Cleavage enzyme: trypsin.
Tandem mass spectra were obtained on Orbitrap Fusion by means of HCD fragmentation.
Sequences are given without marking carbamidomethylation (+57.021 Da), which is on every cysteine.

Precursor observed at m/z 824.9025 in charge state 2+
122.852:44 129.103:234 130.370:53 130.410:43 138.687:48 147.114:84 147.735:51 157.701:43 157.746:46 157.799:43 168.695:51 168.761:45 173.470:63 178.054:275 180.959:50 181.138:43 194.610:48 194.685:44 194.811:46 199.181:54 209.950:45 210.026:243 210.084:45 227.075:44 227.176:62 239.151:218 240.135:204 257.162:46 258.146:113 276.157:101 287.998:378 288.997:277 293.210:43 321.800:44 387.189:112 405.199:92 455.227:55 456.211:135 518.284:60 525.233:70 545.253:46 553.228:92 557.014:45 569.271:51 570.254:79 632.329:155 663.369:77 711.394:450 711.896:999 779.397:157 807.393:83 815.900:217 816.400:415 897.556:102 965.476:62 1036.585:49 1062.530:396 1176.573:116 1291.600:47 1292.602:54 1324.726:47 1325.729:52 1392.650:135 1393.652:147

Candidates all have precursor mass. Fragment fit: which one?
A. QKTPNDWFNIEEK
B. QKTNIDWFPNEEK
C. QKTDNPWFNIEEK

Choice C, QKTDNPWFNIEEK. For the b and y ions, the match counts are 10 for A, 6 for B and 12 for C.

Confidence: firm, 99%
Marked peaks: y1 (147.114); y2 (276.157); y3 (405.199); y4 (518.284); y5 (632.329); y6 (779.397); y7 (965.476); y8 (1062.530); y9 (1176.573); y10 (1291.600); y11 (1392.650); b2 (257.162); y1-H2O (129.103); y2-H2O (258.146); y3-H2O (387.189); b2-H2O (239.151); b2-NH3 (240.135); b4-H2O (455.227); b4-NH3 (456.211); b5-H2O (569.271); b5-NH3 (570.254); parent-H2O++ (815.900); parent-NH3++ (816.400); internal-NPWF (545.253); y10 13C (1292.602); y11 13C (1393.652)